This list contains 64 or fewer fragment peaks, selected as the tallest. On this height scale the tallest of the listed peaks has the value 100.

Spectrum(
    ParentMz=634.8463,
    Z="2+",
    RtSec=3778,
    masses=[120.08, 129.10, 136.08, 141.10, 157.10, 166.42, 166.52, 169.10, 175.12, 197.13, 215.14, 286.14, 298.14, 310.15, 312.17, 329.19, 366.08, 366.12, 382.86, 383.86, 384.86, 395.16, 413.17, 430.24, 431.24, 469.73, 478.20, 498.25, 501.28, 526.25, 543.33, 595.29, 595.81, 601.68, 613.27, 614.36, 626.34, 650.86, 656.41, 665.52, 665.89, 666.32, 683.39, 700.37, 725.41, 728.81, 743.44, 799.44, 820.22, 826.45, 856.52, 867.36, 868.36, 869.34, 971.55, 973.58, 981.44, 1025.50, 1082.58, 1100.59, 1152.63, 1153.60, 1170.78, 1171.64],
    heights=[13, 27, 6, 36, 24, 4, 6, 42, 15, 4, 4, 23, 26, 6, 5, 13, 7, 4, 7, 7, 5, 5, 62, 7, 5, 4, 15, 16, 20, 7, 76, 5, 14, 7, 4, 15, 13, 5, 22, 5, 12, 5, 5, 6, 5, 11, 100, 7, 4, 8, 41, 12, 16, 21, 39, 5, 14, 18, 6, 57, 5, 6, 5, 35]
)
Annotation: 141.10 a2, 169.10 b2, 175.12 y1, 298.14 b3, 395.16 b4-18, 413.17 b4, 498.25 a5, 526.25 b5, 543.33 y5, 626.34 prec-17^2, 656.41 y6, 743.44 y7, 856.52 y8, 971.55 y9, 1082.58 y10-18, 1100.59 y10, 1171.64 y11
Ranking:
1. PAQ(+0.98)DISLPLSAR [99%]
PTMs: deamidation on Q3
Elemental formula: C55H93N15O19
Calculated mass: 1267.6772 Da
Share of listed intensity explained: 58%
Backbone bonds with an ion: 8 of 11
Neutral mass: 1267.678 Da
Residues whose order the peaks leave open: P8-A11

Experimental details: Biological source: Homo sapiens. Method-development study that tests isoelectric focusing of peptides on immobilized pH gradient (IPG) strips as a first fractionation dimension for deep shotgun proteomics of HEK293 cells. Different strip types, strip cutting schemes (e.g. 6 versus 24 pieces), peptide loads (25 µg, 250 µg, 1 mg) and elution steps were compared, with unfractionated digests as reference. Conditions of this sample: run type: fraction series; strain: HEK293; material: cells; dose: 25 µg peptide; fraction: 04. Protein digestion was performed with trypsin. Fragmentation method: HCD.